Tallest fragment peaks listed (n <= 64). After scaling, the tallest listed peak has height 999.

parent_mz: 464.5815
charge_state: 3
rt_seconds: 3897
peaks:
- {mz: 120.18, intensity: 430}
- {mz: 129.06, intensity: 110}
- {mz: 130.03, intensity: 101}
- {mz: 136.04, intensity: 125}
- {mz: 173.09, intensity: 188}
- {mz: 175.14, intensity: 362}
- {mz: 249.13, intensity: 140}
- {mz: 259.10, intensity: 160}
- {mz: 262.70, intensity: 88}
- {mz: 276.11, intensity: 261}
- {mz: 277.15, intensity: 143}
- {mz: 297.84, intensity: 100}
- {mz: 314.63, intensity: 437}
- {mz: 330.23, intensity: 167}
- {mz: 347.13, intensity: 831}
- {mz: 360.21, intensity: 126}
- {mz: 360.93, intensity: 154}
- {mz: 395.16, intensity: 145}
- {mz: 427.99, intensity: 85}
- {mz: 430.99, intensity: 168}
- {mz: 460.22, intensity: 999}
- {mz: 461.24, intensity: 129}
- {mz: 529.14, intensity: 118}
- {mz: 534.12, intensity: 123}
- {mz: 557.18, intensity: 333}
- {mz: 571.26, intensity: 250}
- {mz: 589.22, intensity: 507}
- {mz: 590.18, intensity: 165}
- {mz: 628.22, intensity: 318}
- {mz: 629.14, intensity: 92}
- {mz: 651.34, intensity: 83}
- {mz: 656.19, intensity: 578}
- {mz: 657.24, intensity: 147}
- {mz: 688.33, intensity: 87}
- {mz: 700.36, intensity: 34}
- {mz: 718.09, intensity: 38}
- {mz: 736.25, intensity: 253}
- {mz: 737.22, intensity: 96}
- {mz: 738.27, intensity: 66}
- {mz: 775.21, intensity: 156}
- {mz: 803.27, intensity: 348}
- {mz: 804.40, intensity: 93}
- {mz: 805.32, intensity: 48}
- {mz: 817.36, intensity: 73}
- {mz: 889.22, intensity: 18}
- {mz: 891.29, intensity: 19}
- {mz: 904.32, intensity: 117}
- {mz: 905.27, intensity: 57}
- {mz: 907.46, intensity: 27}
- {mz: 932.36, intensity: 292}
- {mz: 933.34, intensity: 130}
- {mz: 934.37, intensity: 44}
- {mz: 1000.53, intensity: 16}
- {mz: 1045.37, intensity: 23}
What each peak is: y1 175.14, y2 276.11, y3 347.13, y4 460.22, y5 589.22, y6 736.25, b2 173.09, b5 557.18, b6 656.19, b7 803.27, b8 932.36, b9 1045.37, y2-17 259.10, y5-18 571.26, y7-18 817.36, imm(F) 120.18, y4 isotope 461.24, y5 isotope 590.18, b6 isotope 657.24, y6 isotope 737.22, b7 isotope 804.40, b8 isotope 933.34
Match: DGVREVFELATR 0.99
Elemental formula: C60H98N18O20; Precursor mass error: +1.6 ppm; Share of listed intensity explained: 65%; Bonds covered: 8 of 11; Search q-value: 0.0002; Neutral mass: 1390.723 Da; Order not fixed by the main ion series: D1-G2, V3-E5

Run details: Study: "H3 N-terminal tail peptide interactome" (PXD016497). Species of origin: Xenopus laevis. Digestion was done with trypsin. MS instrument: Orbitrap Fusion | fragmentation: HCD. Fragments were measured at unit resolution, so match them within 0.5 m/z.